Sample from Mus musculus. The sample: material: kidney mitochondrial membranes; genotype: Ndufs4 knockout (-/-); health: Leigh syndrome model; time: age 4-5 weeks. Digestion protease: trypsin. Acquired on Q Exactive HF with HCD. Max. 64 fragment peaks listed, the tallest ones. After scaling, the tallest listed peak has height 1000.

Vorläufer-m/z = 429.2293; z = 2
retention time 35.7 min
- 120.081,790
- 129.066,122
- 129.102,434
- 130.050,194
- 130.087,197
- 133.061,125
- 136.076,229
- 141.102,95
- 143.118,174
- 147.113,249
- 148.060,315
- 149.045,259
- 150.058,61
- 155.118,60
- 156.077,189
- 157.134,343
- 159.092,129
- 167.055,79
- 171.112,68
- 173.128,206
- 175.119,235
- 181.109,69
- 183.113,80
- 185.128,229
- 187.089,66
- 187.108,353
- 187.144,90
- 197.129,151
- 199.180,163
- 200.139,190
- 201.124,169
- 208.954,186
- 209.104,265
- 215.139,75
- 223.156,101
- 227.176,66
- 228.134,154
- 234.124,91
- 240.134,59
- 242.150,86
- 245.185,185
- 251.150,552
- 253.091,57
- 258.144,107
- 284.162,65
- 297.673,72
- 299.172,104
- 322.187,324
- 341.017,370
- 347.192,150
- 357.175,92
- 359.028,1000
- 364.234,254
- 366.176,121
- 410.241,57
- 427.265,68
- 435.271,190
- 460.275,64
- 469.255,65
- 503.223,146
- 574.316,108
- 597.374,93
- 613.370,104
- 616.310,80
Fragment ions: 120.08 = imm F, 129.07 = b2, 130.05 = y1-H2O, 148.06 = y1, 242.15 = b3, 503.22 = y4, 616.31 = y5
Proposed peptide: GAILHAFE (prob. 0.50) or anything else (prob. 0.50)
Neutral mass: 856.444 Da